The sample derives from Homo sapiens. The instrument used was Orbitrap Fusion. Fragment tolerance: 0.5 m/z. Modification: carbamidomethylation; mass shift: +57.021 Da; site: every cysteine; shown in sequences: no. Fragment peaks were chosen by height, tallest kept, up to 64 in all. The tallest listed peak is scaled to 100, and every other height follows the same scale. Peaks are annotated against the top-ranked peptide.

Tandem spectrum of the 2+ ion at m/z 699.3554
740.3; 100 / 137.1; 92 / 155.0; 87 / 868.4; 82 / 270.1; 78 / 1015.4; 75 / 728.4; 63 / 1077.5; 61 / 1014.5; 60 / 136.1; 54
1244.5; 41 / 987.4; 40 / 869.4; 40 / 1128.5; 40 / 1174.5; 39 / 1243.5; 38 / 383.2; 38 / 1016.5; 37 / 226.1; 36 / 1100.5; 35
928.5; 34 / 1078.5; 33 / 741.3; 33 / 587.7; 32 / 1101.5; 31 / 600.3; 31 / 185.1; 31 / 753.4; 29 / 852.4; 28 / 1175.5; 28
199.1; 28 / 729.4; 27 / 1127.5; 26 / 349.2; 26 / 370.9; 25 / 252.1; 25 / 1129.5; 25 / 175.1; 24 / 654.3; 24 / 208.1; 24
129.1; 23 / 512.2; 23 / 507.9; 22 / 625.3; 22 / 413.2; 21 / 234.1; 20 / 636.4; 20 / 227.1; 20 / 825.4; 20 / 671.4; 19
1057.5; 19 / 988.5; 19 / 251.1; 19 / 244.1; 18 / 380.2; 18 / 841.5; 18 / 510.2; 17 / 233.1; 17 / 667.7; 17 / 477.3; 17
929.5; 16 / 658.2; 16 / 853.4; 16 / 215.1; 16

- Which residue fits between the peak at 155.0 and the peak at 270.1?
  Between the peaks lies a gap of 115.1, matching aspartate (D), for which the residue mass is 115.0.

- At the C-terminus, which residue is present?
  That is lysine (K).

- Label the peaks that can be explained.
  - y1, 155.0
- y2, 270.1
- y3, 383.2
- y5, 658.2
- y8, 1015.4
- b4, 512.2
- b5, 625.3
- b6, 740.3
- b6++, 370.9
- b7, 868.4
- b9, 1128.5
- b10, 1243.5
- y1-H2O, 137.1
- y2-H2O, 252.1
- b2-NH3, 251.1
- b6 iso1, 741.3
- b7 iso1, 869.4
- y8 iso1, 1016.5
- b9 iso1, 1129.5

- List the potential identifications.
  TR[+10.0083]DELDQFLDK[+8.0142] (secure, 99%)

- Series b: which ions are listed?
  b4, b5, b6, b7, b9 and b10.